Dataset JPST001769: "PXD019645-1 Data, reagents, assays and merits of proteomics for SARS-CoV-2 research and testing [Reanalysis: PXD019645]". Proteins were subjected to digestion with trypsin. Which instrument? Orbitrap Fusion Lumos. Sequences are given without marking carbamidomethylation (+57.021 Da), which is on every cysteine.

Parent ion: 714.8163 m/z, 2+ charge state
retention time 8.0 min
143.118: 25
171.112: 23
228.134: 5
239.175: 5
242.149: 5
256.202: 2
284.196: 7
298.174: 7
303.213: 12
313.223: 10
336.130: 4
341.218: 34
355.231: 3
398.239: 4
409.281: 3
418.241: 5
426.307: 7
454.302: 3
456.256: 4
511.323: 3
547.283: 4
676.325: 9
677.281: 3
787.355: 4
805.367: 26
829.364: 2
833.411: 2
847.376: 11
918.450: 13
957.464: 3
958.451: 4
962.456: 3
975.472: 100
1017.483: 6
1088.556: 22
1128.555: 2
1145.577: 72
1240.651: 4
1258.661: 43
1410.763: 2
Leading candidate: (pyro)-QSHMEEFTPPSR
Assignment confidence: probable, 90%
Alternatives: none close
Chemical formula: C61H89N17O21S
Calculated monoisotopic mass: 1427.6140 Da
Precursor error: +2.9 ppm
Backbone bonds with an ion: 4 of 11
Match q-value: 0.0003
Precursor neutral mass: 1427.618 Da
Residues the ladder does not order: Q1-H3, E6-T8, P9-R12
Ion assignments: 336.13 [b3], 456.26 [y4], 833.41 [y7], 962.46 [y8]
Probably co-isolated: AVIGIGIEEEDRK, 2+, precursor 714.89. Ions: 171.11 [b2], 284.20 [b3], 303.21 [y2], 341.22 [b4], 418.24 [y3], 454.30 [b5], 511.32 [b6], 547.28 [y4], 676.33 [y5], 805.37 [y6], 918.45 [y7], 975.47 [y8], 1088.56 [y9], 1145.58 [y10], 1258.66 [y11]